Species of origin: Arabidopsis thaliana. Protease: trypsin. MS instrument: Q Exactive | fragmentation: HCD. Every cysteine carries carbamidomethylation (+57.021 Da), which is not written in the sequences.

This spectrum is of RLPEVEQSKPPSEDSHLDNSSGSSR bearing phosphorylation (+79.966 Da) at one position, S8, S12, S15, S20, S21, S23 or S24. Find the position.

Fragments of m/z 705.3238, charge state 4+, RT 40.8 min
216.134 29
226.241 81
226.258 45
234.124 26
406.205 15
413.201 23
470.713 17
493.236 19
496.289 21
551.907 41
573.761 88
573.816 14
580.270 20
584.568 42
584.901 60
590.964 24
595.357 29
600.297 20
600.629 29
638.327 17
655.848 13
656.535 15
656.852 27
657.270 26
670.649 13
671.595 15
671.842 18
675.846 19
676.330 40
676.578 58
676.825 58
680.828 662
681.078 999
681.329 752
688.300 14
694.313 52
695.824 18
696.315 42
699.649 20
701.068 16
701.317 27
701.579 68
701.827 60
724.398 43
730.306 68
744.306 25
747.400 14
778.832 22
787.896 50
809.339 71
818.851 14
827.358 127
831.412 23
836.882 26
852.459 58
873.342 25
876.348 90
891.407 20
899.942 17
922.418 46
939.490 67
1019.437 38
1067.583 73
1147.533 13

Site assignment: S12 (RLPEVEQSKPPS[Phospho]EDSHLDNSSGSSR). The modification must be on S12, not on S15, to fit y11^2 at 573.761 and b14^2 at 836.882. y16^2 at 876.348, b8 at 939.490 and b9 at 1067.583 can be explained by S12 but not by S8. It is S12, and not S20, that fits y11^2 at 573.761, y7 at 694.313 and y8 at 809.339.

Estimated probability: 99%
Fragment annotation: 406.21 y4; 493.24 y5; 496.29 b4; 573.76 y11^2; 573.82 b10-H2O^2; 580.27 y6; 584.57 y16^3; 584.90 y16^3 isotope; 595.36 b5; 670.65 b17^3; 680.83 p-H3PO4^4; 681.08 p-H3PO4^4 isotope; 681.33 p-H3PO4^4 2nd isotope; 694.31 y7; 701.07 p-NH3^4; 701.32 p-NH3^4 isotope; 724.40 b6; 730.31 y14-H3PO4^2; 778.83 y15-H3PO4^2; 787.90 b14-H3PO4^2; 809.34 y8; 827.36 y16-H3PO4^2; 831.41 b15-H3PO4^2; 836.88 b14^2; 852.46 b7; 876.35 y16^2; 891.41 y17-H3PO4^2; 899.94 b16-H3PO4^2; 922.42 y9; 939.49 b8; 1067.58 b9